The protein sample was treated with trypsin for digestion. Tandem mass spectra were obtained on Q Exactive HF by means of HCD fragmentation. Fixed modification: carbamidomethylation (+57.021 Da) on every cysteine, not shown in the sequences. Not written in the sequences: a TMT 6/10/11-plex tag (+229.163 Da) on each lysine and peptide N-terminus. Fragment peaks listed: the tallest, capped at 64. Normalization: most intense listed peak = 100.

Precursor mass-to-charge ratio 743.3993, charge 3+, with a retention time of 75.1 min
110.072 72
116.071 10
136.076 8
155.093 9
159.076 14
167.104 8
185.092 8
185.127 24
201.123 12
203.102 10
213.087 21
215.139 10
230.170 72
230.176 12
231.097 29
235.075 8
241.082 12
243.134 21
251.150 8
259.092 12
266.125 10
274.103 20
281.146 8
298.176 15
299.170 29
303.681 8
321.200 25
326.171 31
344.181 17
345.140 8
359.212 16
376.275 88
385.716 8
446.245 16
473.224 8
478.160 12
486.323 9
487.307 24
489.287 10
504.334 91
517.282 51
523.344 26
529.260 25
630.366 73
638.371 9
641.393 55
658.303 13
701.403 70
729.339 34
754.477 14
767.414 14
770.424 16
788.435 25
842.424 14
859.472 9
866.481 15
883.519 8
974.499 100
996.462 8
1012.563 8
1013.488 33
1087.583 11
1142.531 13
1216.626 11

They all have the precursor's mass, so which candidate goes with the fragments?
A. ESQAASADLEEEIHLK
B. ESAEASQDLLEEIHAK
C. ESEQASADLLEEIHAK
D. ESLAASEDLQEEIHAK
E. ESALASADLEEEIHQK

(E)

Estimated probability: 99%
Labelled peaks:
| m/z | ion |
|---|---|
| 376.28 | y1 |
| 504.33 | y2 |
| 641.39 | y3 |
| 321.20 | y3++ |
| 754.48 | y4 |
| 883.52 | y5 |
| 1012.56 | y6 |
| 359.21 | b1 |
| 446.25 | b2 |
| 517.28 | b3 |
| 630.37 | b4 |
| 701.40 | b5 |
| 788.44 | b6 |
| 859.47 | b7 |
| 974.50 | b8 |
| 1087.58 | b9 |
| 1216.63 | b10 |
| 486.32 | y2-H2O |
| 487.31 | y2-NH3 |
| 770.42 | b6-H2O |
| 489.29 | a3 |
| 159.08 | internal-SA |
| 185.13 | internal-AL |
| 215.14 | internal-LE-CO |
| 231.10 | internal-EE-CO |
| 241.08 | internal-EE-H2O |
| 243.13 | internal-LE |
| 251.15 | internal-IH |
| 259.09 | internal-EE |
| 266.13 | internal-HQ |
| 274.10 | internal-SAD |
| 345.14 | internal-ASAD |
| 110.07 | H immonium |
| 230.17 | whole tag |